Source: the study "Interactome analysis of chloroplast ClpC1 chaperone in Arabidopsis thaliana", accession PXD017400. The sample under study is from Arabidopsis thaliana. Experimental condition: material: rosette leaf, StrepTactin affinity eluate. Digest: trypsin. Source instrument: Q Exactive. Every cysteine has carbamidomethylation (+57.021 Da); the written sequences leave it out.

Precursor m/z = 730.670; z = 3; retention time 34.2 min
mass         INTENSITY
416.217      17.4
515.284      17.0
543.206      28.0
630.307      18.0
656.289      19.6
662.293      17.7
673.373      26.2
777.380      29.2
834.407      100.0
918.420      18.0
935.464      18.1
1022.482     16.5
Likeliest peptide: YVLPNTDDYSSTGFDVDGPK (0.90)
Modified residues: none; Calculated mass: 2188.9801 Da; Share of listed intensity explained: 81%; Precursor neutral mass: 2188.988 Da; Residues whose order the peaks leave open: Y1-D8, Y9-S10, D17-K20
Explained peaks: y4 (416.217), y5 (515.284), PNTDD internal (543.206), y6 (630.307), y7 (777.380), y8 (834.407), b8 (918.420), y9 (935.464), y10 (1022.482)